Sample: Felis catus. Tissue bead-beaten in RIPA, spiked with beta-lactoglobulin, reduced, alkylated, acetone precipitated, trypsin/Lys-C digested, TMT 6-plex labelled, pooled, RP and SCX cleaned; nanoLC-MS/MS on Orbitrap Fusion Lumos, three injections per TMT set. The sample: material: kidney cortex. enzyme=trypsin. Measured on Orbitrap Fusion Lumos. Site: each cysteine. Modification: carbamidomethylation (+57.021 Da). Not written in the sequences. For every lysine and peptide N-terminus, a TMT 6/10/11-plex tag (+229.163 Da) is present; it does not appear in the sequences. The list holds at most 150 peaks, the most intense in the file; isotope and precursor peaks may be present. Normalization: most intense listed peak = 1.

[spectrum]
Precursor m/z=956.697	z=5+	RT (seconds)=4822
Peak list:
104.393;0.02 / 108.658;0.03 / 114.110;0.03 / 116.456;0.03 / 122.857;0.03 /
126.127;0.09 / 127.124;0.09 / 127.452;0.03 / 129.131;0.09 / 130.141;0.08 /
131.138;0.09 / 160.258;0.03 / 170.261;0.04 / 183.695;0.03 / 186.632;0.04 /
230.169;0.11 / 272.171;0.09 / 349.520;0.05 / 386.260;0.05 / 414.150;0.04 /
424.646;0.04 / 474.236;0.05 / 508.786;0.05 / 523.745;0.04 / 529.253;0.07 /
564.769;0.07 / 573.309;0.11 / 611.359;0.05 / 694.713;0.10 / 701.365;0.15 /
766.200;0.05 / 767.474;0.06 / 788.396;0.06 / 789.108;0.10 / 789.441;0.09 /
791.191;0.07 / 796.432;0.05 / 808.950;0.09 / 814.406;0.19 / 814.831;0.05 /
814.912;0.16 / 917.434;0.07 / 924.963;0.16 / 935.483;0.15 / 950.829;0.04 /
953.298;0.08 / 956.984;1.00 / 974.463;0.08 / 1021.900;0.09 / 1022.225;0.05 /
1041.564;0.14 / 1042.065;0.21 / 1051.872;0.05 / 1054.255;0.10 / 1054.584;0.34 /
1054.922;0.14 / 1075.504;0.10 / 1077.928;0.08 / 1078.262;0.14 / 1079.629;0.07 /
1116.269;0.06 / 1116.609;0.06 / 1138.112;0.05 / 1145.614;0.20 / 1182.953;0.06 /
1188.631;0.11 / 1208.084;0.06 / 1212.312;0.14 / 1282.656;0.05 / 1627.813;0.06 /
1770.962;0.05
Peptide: DEVQSEGTAAESDAPPKEDGLLPKPPSSGGEEEEKPR
Confidence: probable, 90%
Competing matches: none
Modified residues: only the fixed ones
Monoisotopic mass: 4778.4546 Da
Explained intensity: 58%
Cleavages seen: 17 of 36
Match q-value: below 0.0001
From protein: DBC1/CARP1 catalytically inactive NUDIX hydrolase domain-containing protein (CCAR2, A0ABI8A8M2)
Organism: Felis catus
Measured neutral mass: 4778.449 Da
Order taken from the database: D1-E2, A9-D13, P16-D19, G20-L22, P23-K24, S27-G30, E32-K35, P36-R37
Fragment assignments:
1054.584: y23(3+) 13C
1042.065: y15(2+) 13C
1145.614: y7
814.406: y13(2+)
814.912: y13(2+) 13C
701.365: b4
1078.262: y24(3+) 13C
1054.922: y23(3+) 13C2
1041.564: y15(2+)
1212.312: b30(3+)
230.169: whole tag
573.309: b3
1054.255: y23(3+)
694.713: y15(3+)
789.108: y18(3+)
1075.504: b8
1021.900: y22(3+)
129.131: reporter ion
126.127: reporter ion
789.441: y18(3+) 13C
131.138: reporter ion
127.124: reporter ion
272.171: y2
130.141: reporter ion
974.463: b7
953.298: precursor-17(5+)
1077.928: y24(3+)
917.434: b6
1116.269: b26(3+)
1116.609: b26(3+) 13C
1208.084: b19(2+)
1627.813: y13
788.396: b5
474.236: b2
508.786: y6(2+)
1022.225: y22(3+) 13C